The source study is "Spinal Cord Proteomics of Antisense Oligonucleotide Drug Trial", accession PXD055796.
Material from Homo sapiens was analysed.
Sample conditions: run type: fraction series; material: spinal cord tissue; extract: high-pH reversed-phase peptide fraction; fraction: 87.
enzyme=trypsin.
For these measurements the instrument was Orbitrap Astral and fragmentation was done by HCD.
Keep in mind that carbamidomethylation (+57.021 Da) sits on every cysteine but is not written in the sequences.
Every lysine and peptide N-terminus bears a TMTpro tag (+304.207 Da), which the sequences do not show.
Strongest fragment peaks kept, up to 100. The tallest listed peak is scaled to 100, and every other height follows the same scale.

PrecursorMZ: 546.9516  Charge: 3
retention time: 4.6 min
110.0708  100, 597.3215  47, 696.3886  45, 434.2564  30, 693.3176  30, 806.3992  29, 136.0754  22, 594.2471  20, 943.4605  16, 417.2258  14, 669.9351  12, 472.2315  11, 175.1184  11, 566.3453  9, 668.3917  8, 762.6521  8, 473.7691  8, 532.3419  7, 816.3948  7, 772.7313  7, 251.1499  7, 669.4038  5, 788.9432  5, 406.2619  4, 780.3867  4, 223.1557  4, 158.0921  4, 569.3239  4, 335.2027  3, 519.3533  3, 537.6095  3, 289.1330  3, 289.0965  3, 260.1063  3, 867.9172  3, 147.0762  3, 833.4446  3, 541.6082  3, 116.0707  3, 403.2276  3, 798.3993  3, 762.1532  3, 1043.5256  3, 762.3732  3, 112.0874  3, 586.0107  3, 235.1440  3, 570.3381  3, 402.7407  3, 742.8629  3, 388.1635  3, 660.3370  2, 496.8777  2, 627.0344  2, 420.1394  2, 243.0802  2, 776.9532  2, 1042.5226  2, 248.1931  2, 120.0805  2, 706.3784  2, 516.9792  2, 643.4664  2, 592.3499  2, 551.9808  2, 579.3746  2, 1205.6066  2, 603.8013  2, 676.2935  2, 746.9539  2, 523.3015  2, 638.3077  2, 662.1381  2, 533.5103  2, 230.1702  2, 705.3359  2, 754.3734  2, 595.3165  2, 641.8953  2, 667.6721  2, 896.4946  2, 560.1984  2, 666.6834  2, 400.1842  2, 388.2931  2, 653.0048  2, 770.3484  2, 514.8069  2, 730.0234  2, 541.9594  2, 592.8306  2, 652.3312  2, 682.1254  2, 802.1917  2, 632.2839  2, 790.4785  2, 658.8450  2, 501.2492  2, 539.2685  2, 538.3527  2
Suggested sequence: EYVHLVCQMR - 99%
PTMs: only the fixed ones
Monoisotopic mass: 1637.8343 Da
Error: -0.8 ppm
Intensity explained: 69%
Source protein: E3 ubiquitin-protein ligase HUWE1 (HUWE1, Q7Z6Z7)
Protein's organism: Homo sapiens
Measured neutral mass: 1637.833 Da
Labelled peaks: y1 at 175.1184, y4 at 594.2471, y5 at 693.3176, y6 at 806.3992, y7 at 943.4605, y7(2+) at 472.2315, y8 at 1042.5226, b1 at 434.2564, b2 at 597.3215, b3 at 696.3886, b4 at 833.4446, b4(2+) at 417.2258, b5(2+) at 473.7691, b6(2+) at 523.3015, y1-NH3 at 158.0921, y2-NH3 at 289.1330, y5-NH3 at 676.2935, a1 at 406.2619, a2 at 569.3239, a3 at 668.3917, internal HL-CO at 223.1557, internal HL at 251.1499, internal VC at 260.1063, internal CQ at 289.0965, internal VCQ at 388.1635, internal CQM at 420.1394, internal LVCQ at 501.2492, H immonium at 110.0708, R-NH3 immonium at 112.0874, Y immonium at 136.0754, y8+i at 1043.5256